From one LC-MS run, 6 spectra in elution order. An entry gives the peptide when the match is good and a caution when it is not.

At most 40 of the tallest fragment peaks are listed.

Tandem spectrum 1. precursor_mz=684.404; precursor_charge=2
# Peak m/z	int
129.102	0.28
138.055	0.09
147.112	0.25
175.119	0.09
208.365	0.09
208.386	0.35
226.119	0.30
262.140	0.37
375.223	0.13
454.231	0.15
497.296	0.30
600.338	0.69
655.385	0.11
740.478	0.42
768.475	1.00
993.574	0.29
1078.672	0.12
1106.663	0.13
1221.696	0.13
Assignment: KRIE[Carbamidomethyl]AIPQIDK
Estimated probability: 30%
Alternatives: [Carbamidomethyl]-KRIEAIPQIDK, probability 25%; K[Carbamidomethyl]RIEAIPQIDK, probability 20%; something unlisted, probability 25%
The peaks do not settle the modification site.
Assigned peaks for the leading candidate:
  129.102 y1-H2O
  147.112 y1
  226.119 internal-PQ
  262.140 y2
  375.223 y3
  454.231 internal-PQID
  497.296 b8++
  600.338 y5
  655.385 b5
  740.478 a6
  768.475 b6
  993.574 b8
  1078.672 a9
  1106.663 b9
  1221.696 b10

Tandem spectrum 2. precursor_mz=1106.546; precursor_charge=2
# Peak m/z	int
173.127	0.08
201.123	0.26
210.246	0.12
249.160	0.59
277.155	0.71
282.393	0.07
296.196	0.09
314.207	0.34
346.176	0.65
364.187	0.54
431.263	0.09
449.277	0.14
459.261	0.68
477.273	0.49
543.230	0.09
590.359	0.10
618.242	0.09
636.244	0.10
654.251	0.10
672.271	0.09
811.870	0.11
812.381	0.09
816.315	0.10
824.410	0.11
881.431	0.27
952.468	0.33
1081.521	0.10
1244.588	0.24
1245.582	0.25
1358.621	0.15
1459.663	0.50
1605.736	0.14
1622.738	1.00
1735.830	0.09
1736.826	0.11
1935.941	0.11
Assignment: YISLIYTNYEAGK[Carbamidomethyl]DDYVK
Estimated probability: 35%
Alternatives: YISLIYTNYEAGKDD[Carbamidomethyl]YVK, probability 20%; YISLIYTNYEAGKD[Carbamidomethyl]DYVK, probability 20%; something unlisted, probability 25%
The peaks do not settle the modification site.
Assigned peaks for the leading candidate:
  173.127 internal-IS-CO
  201.123 internal-IS
  249.160 a2
  277.155 b2
  296.196 internal-ISL-H2O
  314.207 internal-ISL
  346.176 b3-H2O
  364.187 b3
  449.277 a4
  459.261 b4-H2O
  477.273 b4
  590.359 b5
  811.870 y13++
  824.410 y6
  881.431 y7
  952.468 y8
  1081.521 y9
  1244.588 y10
  1245.582 y10 isotope
  1358.621 y11
  1459.663 y12
  1605.736 y13-NH3
  1622.738 y13
  1735.830 y14
  1736.826 y14 isotope
  1935.941 y16

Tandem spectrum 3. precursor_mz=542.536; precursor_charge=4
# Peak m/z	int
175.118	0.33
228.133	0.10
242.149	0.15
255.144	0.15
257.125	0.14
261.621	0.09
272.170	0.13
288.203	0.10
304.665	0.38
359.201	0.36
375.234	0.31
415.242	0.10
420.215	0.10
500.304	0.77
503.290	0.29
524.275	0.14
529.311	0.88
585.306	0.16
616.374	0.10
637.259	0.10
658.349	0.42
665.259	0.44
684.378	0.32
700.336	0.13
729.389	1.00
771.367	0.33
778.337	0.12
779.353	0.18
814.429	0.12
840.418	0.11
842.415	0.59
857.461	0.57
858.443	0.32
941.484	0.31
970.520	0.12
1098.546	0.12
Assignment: [Carbamyl]-DVTRGQAAVQQLQAEGLSPR
Estimated probability: 75%
Alternatives: something unlisted, probability 25%
Assigned peaks:
  175.118 y1
  228.133 y4-NH3++
  242.149 internal-QL
  255.144 y2-NH3
  257.125 internal-QQ
  272.170 y2
  359.201 y3
  420.215 y8-H2O++
  529.311 y5
  658.349 y6
  700.336 b6
  729.389 y7
  771.367 b7
  840.418 y8-NH3
  842.415 b8
  857.461 y8
  941.484 b9
  970.520 y9

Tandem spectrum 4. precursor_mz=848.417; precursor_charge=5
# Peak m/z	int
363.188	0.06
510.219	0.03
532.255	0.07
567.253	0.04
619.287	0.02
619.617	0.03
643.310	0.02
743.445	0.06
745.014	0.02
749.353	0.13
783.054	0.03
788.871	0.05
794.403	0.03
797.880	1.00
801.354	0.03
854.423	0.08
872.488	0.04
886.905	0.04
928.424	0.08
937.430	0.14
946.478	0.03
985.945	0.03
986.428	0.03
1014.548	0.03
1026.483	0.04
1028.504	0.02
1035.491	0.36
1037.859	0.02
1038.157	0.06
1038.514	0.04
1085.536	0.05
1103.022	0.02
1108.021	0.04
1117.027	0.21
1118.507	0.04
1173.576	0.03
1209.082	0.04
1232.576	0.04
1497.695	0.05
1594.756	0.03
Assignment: [Carbamidomethyl]-TDM[Oxidation]AGPKATKSPEEGAETPVYLALLPPDAEGPHGQFVSEK
Estimated probability: 10%
Alternatives: TDM[Oxidation]AGPK[Carbamidomethyl]ATKSPEEGAETPVYLALLPPDAEGPHGQFVSEK, probability 10%; TD[Carbamidomethyl]M[Oxidation]AGPKATKSPEEGAETPVYLALLPPDAEGPHGQFVSEK, probability 5%; something unlisted, probability 75%
The peaks do not settle the modification site.
Assigned peaks for the leading candidate:
  363.188 y3
  510.219 internal-PPDAE
  532.255 y15+++
  643.310 y12++
  749.353 y14++
  783.054 b22+++
  788.871 y15-H2O++
  794.403 y7
  797.880 y15++
  854.423 y16++
  928.424 b9-H2O
  946.478 y18++
  1028.504 y9
  1085.536 y10
  1497.695 y14
  1594.756 y15

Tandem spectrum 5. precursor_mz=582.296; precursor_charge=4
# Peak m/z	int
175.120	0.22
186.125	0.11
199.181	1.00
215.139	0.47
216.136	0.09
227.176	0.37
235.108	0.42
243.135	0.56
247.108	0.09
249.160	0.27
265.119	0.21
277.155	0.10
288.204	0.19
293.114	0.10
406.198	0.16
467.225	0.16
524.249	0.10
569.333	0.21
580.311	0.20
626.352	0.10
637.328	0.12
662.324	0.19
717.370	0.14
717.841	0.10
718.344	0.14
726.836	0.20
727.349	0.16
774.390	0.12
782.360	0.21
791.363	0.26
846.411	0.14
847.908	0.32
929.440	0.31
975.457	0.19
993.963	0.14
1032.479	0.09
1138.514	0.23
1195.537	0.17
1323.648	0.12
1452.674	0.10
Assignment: LLLEYLEEK[Carbamidomethyl]YEEHLYER
Estimated probability: 50%
Alternatives: LLLEYLEEKYE[Carbamidomethyl]EHLYER, probability 20%; something unlisted, probability 30%
The peaks do not settle the modification site.
Assigned peaks for the leading candidate:
  175.120 y1
  199.181 a2
  215.139 internal-LE-CO
  227.176 b2
  243.135 internal-LE
  249.160 internal-YL-CO
  265.119 internal-EY-CO
  277.155 internal-YL
  293.114 internal-EY
  406.198 internal-LEY
  467.225 y3
  580.311 y4
  662.324 y9++
  717.370 y5
  717.841 y10-H2O++
  718.344 y10-H2O++ isotope
  726.836 y10++
  782.360 y11-H2O++
  791.363 y11++
  846.411 y6
  847.908 y12++
  929.440 y13++
  975.457 y7
  993.963 y14++
  1138.514 y8
  1323.648 y9
  1452.674 y10

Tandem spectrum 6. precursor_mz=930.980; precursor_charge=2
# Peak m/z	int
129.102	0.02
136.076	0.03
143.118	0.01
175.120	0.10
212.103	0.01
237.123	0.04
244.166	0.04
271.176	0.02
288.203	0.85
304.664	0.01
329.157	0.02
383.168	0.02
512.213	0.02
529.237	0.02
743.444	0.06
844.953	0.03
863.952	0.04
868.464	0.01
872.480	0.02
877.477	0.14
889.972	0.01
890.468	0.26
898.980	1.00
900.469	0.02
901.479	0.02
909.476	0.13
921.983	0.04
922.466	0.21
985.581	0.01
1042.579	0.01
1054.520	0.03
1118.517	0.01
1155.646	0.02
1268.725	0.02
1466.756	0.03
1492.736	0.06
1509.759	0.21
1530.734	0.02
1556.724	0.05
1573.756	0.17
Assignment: [Carbamyl]-ERAEISM[Oxidation]LEGAVLDIR
Estimated probability: 90%
Alternatives: none
Assigned peaks:
  175.120 y1
  271.176 y2-NH3
  288.203 y2
  329.157 b2
  383.168 b3-NH3
  512.213 b4-NH3
  529.237 b4
  743.444 y7
  844.953 y15++
  872.480 y8
  898.980 parent-CH4SO++
  921.983 parent-H2O++
  922.466 parent-NH3++
  1054.520 b9-CH4SO
  1118.517 b9
  1155.646 y11-CH4SO
  1268.725 y12-CH4SO
  1509.759 b14-CH4SO
  1556.724 b14-NH3
  1573.756 b14

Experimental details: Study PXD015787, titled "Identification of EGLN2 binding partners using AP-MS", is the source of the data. The sample analysed here came from Homo sapiens. The study seeks substrates of the prolyl hydroxylase EglN2 in triple negative breast cancer by trapping enzyme-substrate complexes with DMOG (plus hypoxia) treatment. GST-control or GST-EglN2 pull-downs from HIF-1α-depleted breast cancer cells, under normoxia or hypoxia + DMOG, were analysed by LC-MS/MS to find binding partners. Experimental condition: material: cell lysate GST pull-down; extract: GST affinity purification, tryptic peptides. Digestion enzyme: trypsin. Instrument and fragmentation method: Q Exactive, HCD.